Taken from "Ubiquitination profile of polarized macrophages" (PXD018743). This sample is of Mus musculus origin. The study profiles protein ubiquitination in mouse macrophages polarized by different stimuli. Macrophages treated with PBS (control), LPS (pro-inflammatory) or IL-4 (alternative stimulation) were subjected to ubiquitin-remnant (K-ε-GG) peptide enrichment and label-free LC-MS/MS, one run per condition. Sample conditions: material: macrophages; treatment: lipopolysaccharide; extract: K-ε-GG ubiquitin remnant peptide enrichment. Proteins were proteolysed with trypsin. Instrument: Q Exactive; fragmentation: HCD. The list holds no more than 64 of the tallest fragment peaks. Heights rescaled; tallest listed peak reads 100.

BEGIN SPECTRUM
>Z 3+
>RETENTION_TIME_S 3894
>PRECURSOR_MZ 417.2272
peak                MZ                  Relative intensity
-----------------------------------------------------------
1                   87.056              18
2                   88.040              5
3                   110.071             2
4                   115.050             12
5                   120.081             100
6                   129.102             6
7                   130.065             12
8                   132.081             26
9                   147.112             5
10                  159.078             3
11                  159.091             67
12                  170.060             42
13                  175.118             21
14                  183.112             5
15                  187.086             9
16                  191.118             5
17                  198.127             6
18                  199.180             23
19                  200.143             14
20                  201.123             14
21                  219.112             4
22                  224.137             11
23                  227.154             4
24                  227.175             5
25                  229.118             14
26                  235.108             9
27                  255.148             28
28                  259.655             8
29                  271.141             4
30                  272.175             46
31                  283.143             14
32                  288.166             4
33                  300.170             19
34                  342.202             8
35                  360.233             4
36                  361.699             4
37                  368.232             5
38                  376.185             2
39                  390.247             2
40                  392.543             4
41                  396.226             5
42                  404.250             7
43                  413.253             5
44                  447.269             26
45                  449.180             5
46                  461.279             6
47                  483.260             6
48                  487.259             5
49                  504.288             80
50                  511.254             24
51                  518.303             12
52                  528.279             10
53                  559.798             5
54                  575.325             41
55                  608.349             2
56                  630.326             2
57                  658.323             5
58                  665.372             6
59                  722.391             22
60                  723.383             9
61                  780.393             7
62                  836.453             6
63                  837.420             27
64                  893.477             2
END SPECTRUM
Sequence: WLLDFASK(gg)R [0.99]
PTMs: a diglycine remnant of ubiquitin on K8 | Elemental formula: C58H88N16O15 | Theoretical neutral mass: 1248.6615 Da | Intensity explained: 58% | Bond coverage: 6 of 8 | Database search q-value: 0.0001 | From protein: Long-chain-fatty-acid--CoA ligase 1 (Acsl1, P41216) | Organism: Mus musculus
Annotation: imm. D = 88.040, imm. F = 120.081, int AS = 159.078, imm. W = 159.091, y(1) = 175.118, int FA-CO = 191.118, int LL-CO = 199.180, int LD-CO = 201.123, int FA = 219.112, int LL = 227.175, int LD = 229.118, a(2) = 272.175, y(4)^2+ = 288.166, b(2) = 300.170, int LLD = 342.202, y(5)^2+ = 361.699, int LDF = 376.185, b(3) = 413.253, y(3)-NH3 = 487.259, y(3) = 504.288, b(4) = 528.279, y(4) = 575.325, y(5) = 722.391, y(6) = 837.420